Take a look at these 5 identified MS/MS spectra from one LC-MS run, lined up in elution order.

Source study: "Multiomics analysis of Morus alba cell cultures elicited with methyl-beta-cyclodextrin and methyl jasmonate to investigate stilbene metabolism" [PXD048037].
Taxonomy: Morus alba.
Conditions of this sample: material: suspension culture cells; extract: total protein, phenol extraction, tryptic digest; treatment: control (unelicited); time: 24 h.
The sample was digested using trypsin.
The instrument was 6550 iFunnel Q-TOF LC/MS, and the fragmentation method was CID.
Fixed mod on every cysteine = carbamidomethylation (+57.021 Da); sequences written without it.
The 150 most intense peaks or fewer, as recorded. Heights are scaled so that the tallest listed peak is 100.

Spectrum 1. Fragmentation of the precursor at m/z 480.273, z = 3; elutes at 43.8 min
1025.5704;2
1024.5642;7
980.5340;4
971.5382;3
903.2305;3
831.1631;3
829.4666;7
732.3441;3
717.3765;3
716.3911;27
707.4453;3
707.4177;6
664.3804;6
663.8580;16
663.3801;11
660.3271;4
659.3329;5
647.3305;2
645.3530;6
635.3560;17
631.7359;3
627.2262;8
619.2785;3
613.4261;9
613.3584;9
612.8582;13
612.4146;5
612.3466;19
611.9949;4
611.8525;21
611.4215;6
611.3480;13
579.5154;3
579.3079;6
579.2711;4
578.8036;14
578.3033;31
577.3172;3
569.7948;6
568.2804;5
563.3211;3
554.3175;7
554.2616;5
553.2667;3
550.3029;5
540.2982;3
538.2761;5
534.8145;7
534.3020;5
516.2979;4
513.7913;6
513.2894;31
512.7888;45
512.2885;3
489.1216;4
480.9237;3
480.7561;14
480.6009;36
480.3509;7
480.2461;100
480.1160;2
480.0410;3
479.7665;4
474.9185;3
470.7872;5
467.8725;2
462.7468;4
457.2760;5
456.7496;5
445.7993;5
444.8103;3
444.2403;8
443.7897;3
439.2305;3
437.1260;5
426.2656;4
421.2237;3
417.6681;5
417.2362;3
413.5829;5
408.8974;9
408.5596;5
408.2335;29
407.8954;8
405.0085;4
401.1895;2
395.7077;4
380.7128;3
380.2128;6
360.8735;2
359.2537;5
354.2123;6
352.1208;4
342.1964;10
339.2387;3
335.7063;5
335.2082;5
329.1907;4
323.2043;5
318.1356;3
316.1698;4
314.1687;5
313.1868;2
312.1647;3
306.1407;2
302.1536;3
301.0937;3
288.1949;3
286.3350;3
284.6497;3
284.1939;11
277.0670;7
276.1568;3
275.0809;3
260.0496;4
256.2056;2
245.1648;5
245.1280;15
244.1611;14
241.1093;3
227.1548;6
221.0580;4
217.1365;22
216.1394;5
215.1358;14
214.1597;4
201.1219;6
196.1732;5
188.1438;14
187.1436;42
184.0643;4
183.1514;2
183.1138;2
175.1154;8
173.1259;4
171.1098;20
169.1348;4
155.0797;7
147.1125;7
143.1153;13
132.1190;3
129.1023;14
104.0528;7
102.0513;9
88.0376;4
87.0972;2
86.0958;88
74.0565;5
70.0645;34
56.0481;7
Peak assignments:
  175.1154 y1 +R
  329.1907 y3 +PG
  457.2760 y4 +K
  707.4177 y6 +IH
  354.2123 y6++
  1024.5642 y9 +PGY
  512.7888 y9++
  578.3033 y10++ +M
  171.1098 b2 +IG
  284.1939 b3 +I
  512.2885 b5 +MP
  312.1647 y3-NH3
  577.3172 y5-NH3
  569.7948 y10-NH3++
  143.1153 a2
  568.2804 internal PGYIH
  70.0645 Imm-P
  86.0958 Imm-L/I
  104.0528 Imm-M
  513.2894 y9++ isotope
  513.7913 y9++ 2nd isotope
  578.8036 y10++ isotope
  579.3079 y10++ 2nd isotope
  1025.5704 y9 isotope
Shortlist:
  IGIMPGYIHKPGR, strong, 90%
Molecular formula: C66H107N19O15S | Calculated mass: 1437.7915 Da | Matched intensity: 28% | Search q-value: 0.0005

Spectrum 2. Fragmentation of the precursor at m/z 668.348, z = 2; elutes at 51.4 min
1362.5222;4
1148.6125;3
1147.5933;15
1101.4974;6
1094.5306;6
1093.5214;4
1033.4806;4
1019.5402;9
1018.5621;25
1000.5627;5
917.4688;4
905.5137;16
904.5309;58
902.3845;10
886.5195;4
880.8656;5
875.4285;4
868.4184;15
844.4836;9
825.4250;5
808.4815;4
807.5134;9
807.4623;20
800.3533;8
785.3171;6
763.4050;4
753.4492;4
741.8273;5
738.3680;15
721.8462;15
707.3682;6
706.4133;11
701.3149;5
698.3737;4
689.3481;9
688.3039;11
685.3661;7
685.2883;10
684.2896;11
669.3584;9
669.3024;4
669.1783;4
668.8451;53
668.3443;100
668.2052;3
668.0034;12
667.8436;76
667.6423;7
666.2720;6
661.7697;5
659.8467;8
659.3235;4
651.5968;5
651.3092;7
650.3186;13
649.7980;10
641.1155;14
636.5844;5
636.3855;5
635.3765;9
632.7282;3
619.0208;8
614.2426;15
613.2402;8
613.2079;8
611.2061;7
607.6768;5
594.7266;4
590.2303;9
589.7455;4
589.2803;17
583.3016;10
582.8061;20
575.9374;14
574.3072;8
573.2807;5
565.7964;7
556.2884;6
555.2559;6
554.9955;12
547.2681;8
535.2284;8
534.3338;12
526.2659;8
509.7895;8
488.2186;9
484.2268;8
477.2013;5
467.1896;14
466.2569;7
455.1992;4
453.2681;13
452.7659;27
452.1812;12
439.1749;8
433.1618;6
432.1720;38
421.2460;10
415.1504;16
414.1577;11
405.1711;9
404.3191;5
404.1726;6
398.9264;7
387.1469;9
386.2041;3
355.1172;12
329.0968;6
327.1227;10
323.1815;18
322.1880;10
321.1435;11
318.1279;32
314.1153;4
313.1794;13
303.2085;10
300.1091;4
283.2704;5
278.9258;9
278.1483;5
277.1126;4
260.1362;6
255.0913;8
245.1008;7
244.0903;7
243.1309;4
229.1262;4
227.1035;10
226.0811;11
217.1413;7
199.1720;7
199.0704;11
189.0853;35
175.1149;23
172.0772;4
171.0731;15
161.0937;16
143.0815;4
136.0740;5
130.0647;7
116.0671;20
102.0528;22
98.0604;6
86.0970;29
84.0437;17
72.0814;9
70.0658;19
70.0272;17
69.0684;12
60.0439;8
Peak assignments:
  175.1149 y1 +R
  322.1880 y2 +F
  421.2460 y3 +V
  534.3338 y4 +I
  635.3765 y5 +T
  706.4133 y6 +A
  807.4623 y7 +T
  904.5309 y8 +P
  452.7659 y8++
  1018.5621 y9 +N
  509.7895 y9++
  1147.5933 y10 +E
  574.3072 y10++
  189.0853 b2 +ST
  318.1279 b3 +E
  432.1720 b4 +N
  701.3149 b7 +PTA
  886.5195 y8-H2O
  1000.5627 y9-H2O
  565.7964 y10-NH3++
  171.0731 b2-H2O
  414.1577 b4-H2O
  415.1504 b4-NH3
  613.2402 b6-NH3
  684.2896 b7-NH3
  785.3171 b8-NH3
  60.0439 a1
  161.0937 a2
  404.1726 a4
  659.8467 precursor-NH3++
  668.3443 precursor++
  70.0658 Imm-P
  72.0814 Imm-V
  84.0437 Imm-E-H2O
  86.0970 Imm-L/I
  172.0772 b2-H2O isotope
  453.2681 y8++ isotope
  636.3855 y5 isotope
  668.8451 precursor++ isotope
Shortlist:
  STENPTATIVFR, very strong, 99%
Molecular formula: C58H94N16O20 | Calculated mass: 1334.6830 Da | Matched intensity: 42% | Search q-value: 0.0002

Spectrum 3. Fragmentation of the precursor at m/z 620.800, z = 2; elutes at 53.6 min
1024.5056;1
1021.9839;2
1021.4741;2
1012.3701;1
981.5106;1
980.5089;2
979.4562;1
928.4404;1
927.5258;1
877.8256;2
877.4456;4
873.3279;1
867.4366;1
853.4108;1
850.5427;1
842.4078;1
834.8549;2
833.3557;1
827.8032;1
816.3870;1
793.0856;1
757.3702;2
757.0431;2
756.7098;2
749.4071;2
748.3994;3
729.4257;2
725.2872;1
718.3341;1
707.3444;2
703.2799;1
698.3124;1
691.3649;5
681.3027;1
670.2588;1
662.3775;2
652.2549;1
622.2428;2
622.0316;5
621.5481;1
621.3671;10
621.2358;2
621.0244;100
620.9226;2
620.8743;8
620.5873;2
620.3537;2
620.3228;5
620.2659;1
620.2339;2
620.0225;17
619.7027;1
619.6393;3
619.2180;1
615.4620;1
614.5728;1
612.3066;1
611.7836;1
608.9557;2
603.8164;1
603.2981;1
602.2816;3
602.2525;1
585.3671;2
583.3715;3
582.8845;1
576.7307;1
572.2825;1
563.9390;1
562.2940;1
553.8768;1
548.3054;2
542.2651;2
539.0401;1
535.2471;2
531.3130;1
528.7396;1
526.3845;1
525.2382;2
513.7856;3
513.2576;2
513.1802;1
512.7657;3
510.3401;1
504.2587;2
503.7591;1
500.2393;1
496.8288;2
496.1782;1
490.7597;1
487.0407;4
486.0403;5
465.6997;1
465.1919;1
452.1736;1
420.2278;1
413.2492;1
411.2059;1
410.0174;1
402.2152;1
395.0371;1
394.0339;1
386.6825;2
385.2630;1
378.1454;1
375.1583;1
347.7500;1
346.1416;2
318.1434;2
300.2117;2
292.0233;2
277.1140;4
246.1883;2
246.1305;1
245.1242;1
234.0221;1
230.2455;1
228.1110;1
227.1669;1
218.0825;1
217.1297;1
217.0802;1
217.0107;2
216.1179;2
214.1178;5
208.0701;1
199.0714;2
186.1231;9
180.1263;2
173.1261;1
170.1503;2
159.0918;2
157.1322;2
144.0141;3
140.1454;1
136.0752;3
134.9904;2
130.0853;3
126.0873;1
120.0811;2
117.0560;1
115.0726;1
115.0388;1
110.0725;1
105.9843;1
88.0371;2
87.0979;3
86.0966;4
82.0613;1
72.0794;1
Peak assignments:
  420.2278 y3 +CLK
  748.3994 y7
  877.4456 y8 +E
  1024.5056 y9 +F
  512.7657 y9++
  217.0802 b2 +DT
  130.0853 y1-NH3
  402.2152 y3-H2O
  503.7591 y9-H2O++
  199.0714 b2-H2O
  346.1416 b3-H2O
  611.7836 precursor-H2O++
  86.0966 Imm-L/I
  120.0811 Imm-F
  749.4071 y7 isotope
Shortlist:
  DTFEGSLACLK, strong, 90%
Molecular formula: C53H85N13O19S | Calculated mass: 1239.5805 Da | Matched intensity: 8% | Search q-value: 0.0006

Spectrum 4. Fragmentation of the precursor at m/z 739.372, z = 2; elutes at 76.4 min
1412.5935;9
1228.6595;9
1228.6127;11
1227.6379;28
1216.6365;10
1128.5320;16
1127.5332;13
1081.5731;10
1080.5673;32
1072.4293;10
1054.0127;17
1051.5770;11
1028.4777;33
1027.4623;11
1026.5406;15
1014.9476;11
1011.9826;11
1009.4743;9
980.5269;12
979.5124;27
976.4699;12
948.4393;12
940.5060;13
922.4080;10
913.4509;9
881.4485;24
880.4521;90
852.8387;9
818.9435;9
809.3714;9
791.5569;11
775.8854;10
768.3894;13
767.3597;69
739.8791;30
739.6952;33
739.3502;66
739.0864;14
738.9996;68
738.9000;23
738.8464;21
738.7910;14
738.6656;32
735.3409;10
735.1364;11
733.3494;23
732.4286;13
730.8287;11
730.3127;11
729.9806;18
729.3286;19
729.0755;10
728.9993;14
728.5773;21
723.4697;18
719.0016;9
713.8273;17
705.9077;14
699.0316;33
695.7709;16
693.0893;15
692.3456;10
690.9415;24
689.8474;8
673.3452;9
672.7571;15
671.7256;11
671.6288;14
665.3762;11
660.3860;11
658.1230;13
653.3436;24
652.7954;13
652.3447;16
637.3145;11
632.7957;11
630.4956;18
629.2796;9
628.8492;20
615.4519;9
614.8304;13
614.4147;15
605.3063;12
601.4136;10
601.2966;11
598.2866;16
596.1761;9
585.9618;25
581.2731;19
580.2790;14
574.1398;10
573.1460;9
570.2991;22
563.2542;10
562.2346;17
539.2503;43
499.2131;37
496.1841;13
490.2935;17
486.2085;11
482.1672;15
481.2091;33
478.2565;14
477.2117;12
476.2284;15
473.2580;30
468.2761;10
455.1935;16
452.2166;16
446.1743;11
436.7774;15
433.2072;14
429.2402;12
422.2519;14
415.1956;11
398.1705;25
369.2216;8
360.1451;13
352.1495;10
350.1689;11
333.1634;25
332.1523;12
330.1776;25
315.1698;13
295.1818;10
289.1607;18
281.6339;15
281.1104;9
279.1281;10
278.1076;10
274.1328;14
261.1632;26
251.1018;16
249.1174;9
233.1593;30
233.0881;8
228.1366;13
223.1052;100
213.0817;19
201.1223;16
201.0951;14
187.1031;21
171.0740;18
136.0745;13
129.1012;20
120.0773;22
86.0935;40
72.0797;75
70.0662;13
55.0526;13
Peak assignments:
  289.1607 y2 +NR
  452.2166 y3 +Y
  539.2503 y4 +S
  652.3447 y5 +L
  767.3597 y6 +D
  880.4521 y7 +L
  979.5124 y8 +V
  1080.5673 y9 +T
  1227.6379 y10 +F
  251.1018 b2 +SY
  398.1705 b3 +F
  499.2131 b4 +T
  598.2866 b5 +V
  605.3063 y10-H2O++
  233.0881 b2-H2O
  481.2091 b4-H2O
  580.2790 b5-H2O
  223.1052 a2
  72.0797 Imm-V
  86.0935 Imm-L/I
  136.0745 Imm-Y
  881.4485 y7 isotope
  1081.5731 y9 isotope
Shortlist:
  SYFTVLDLSYNR, very strong, 99%
Molecular formula: C68H100N16O21 | Calculated mass: 1476.7249 Da | Matched intensity: 28% | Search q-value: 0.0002

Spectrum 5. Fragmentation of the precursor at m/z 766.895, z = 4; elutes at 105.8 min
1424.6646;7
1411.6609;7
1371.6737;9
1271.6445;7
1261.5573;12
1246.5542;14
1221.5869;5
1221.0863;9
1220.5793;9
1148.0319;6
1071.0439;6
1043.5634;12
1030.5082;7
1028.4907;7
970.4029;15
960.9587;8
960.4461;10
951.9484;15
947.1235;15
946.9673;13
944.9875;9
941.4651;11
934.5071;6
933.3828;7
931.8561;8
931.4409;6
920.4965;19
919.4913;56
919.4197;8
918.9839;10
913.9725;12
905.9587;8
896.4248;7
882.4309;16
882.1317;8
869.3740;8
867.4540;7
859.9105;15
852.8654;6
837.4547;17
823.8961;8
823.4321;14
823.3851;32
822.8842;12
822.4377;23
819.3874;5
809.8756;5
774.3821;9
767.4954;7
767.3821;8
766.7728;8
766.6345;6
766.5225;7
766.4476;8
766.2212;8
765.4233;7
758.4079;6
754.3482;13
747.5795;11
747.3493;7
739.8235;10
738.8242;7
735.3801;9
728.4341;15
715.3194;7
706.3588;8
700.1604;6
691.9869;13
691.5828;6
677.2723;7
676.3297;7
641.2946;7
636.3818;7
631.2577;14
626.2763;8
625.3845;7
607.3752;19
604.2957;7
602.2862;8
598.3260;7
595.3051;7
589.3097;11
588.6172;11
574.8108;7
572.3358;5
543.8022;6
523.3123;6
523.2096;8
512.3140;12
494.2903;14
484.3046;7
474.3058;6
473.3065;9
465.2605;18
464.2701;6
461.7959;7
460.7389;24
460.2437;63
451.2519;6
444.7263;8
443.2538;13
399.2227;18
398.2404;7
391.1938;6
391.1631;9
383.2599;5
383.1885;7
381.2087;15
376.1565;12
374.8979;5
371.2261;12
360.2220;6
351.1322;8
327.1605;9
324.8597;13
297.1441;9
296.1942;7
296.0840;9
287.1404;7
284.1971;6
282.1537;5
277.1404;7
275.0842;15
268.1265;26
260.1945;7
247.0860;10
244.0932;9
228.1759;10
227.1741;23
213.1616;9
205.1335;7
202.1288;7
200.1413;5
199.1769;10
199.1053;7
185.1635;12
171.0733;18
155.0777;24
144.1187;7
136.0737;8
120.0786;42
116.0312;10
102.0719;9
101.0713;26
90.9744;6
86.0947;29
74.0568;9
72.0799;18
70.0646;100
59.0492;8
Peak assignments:
  360.2220 y3 +NVK
  473.3065 y4 +L
  636.3818 y5 +Y
  822.4377 y7 +GE
  919.4913 y8 +P
  460.2437 y8++
  1220.5793 y20++
  227.1741 b2 +LL
  512.3140 b5 +PTS
  625.3845 b6 +I
  1030.5082 y9-NH3
  589.3097 y10-NH3++
  494.2903 b5-H2O
  607.3752 b6-H2O
  199.1769 a2
  391.1631 internal DFQ
  391.1938 internal YLN
  399.2227 internal LPTS
  70.0646 Imm-P
  72.0799 Imm-V
  86.0947 Imm-L/I
  101.0713 Imm-Q
  120.0786 Imm-F
  136.0737 Imm-Y
  474.3058 y4 isotope
  920.4965 y8 isotope
  1221.0863 y20++ isotope
  1221.5869 y20++ 2nd isotope
Shortlist:
  LLPTSIPYDFNIHIMDFQPGEYLNVK, strong, 90%
Molecular formula: C144H214N32O40S | Calculated mass: 3063.5416 Da | Matched intensity: 33% | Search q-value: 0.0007